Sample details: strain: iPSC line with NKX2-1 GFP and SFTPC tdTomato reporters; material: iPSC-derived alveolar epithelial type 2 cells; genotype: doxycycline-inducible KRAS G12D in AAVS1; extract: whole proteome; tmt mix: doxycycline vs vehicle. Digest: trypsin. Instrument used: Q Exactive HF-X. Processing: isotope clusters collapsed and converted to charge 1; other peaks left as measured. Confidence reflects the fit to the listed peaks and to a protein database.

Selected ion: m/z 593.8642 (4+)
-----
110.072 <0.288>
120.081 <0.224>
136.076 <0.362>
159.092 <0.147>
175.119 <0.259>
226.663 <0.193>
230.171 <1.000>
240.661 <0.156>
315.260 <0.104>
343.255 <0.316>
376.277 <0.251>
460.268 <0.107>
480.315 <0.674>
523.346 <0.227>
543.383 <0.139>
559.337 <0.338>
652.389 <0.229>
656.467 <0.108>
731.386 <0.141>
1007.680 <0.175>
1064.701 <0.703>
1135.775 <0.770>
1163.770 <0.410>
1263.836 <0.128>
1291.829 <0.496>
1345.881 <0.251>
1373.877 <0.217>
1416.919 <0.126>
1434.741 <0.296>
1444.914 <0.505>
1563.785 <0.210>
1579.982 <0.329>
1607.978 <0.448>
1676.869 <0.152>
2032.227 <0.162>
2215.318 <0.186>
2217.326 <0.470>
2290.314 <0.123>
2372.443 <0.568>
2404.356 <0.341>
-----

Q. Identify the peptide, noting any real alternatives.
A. (tmt)-DGK(tmt)SK(tmt)GIAYIEFK(tmt) - very high

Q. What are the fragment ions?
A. F immonium = 120.081; Y immonium = 136.076; tag ion = 230.171; y1+ = 376.277; y2+ = 523.346; y3+ = 652.389; a7+ = 1345.881; b7+ = 1373.877; a8+ = 1416.919; b8+ = 1444.914; a9+ = 1579.982; b9+ = 1607.978; parent+ = 2372.443

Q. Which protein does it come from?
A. Nucleolin (NCL, P19338), residues 425 to 437.